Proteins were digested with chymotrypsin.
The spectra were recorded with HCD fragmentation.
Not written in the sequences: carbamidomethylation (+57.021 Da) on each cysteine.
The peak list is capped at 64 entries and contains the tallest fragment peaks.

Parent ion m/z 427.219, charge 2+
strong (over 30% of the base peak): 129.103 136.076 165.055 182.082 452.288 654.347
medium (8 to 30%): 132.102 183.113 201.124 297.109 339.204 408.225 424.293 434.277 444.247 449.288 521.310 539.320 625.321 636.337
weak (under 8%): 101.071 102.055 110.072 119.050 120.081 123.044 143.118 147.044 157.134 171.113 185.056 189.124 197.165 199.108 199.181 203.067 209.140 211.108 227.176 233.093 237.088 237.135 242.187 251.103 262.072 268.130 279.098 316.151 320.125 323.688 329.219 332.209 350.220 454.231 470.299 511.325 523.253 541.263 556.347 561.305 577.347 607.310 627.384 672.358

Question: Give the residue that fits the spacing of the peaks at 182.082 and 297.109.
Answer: Gap 115.027: aspartate (D), residue mass 115.027.

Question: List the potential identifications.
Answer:
* EVKLSDY | 0.99

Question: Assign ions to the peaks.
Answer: imm. Y = 136.076; y1 = 182.082; b4-H2O = 452.288; b6-H2O = 654.347; a2 = 201.124; y5 = 625.321; internal KLSD = 444.247; y2 = 297.109; b5-H2O = 539.320; b3-H2O = 339.204; internal SD = 203.067; a1 = 102.055; b2-H2O = 211.108; y2-H2O = 279.098; b4 = 470.299; internal KL = 242.187; y5-H2O = 607.310; internal SD-H2O = 185.056; a3 = 329.219; b6 = 672.358; internal LSD = 316.151

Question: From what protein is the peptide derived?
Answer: Peroxiredoxin-2 (PRDX2, P32119), residues 27 to 33.

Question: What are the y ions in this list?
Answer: y1, y2 and y5.